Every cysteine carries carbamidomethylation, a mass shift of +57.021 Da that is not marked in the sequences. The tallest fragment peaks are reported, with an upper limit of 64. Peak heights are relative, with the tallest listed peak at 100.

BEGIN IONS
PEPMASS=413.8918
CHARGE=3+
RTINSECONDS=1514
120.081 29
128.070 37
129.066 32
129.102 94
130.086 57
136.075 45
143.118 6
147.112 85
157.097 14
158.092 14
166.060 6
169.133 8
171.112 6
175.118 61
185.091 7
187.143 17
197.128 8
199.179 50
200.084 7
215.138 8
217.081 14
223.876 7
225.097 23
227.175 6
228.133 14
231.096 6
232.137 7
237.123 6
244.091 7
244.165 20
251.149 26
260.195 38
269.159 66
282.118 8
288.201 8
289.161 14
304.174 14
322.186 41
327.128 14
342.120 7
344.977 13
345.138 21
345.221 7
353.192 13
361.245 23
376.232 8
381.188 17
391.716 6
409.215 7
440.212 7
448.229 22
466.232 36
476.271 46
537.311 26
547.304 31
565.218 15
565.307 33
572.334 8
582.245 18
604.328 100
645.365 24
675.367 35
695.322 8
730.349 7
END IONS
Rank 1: ALHSGVAGADTLK 99%
PTMs: none; Theoretical neutral mass: 1238.6619 Da; Cleavages seen: 10 of 12; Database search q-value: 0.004; Source protein: Sal-like protein 4 (Sall4, Q8BX22); Organism: Mus musculus; Observed mass: 1238.654 Da; Termini: one end was not made by the enzyme; Residues whose order the peaks leave open: A1-H3
Matched peaks: {"y1-H2O": 129.102, "y1-NH3": 130.086, "y1": 147.112, "int. GVA": 228.133, "int. GAD": 244.091, "y2": 260.195, "int. HSG": 282.118, "b3-H2O": 304.174, "b3": 322.186, "int. GADT": 345.138, "y3": 361.245, "int. HSGV": 381.188, "b4": 409.215, "b10^2": 440.212, "b5-H2O": 448.229, "b5": 466.232, "y4": 476.271, "a6": 537.311, "y5": 547.304, "b6": 565.307, "y6": 604.328, "y7": 675.367}

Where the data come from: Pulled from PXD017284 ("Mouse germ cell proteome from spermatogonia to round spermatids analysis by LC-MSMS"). Organism of origin: Mus musculus. Sample details: material: male germ cells; fraction: fraction 2. The peptides come from proteins digested with trypsin. Spectra were acquired by HCD fragmentation; the instrument was Q Exactive HF.